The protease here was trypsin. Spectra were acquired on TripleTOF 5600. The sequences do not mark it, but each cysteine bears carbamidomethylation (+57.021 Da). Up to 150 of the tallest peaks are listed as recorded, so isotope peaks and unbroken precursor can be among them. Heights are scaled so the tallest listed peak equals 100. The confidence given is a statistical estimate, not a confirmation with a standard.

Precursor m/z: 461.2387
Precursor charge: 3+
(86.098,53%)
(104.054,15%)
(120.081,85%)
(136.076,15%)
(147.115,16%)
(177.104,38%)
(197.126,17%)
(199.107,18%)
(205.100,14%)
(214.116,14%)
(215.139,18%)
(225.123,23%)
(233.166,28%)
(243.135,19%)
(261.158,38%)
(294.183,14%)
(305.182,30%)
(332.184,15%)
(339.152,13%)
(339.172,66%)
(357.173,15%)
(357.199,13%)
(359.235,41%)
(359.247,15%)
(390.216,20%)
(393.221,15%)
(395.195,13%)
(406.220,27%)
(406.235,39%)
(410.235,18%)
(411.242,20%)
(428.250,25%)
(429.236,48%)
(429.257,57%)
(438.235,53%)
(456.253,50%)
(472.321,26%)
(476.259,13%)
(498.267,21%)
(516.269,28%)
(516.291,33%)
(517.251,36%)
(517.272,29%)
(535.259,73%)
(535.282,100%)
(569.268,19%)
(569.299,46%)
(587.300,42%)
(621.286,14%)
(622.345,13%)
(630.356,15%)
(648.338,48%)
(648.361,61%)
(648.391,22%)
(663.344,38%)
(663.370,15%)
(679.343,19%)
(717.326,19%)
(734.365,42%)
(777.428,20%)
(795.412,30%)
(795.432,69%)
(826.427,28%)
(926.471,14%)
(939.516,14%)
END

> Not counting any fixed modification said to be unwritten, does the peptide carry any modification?
None to report.

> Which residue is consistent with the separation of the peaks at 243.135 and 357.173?
Observed difference: 114.038. Matching residue: asparagine (N). Residue mass: 114.043.

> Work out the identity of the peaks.
y1 at 147.115 | y3 at 305.182 | y4 at 406.235 | y5 at 535.282 | y6 at 648.361 | y7 at 795.432 | y8 at 926.471 | b2 at 243.135 | b3 at 357.173 | b4 at 456.253 | b5 at 587.300 | b6 at 734.365 | y5-H2O at 517.272 | y6-H2O at 630.356 | y7-H2O at 777.428 | b2-H2O at 225.123 | b3-H2O at 339.172 | b4-H2O at 438.235 | b5-H2O at 569.268 | b6-NH3 at 717.326 | a2 at 215.139 | L/I immonium at 86.098 | M immonium at 104.054 | F immonium at 120.081

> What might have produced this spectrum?
ELNVMFIETSAK [99%]

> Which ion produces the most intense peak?
Peak m/z 535.282 -> y5: the last 5 residues (ETSAK), charge 1+.

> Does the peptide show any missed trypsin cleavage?
Zero missed sites.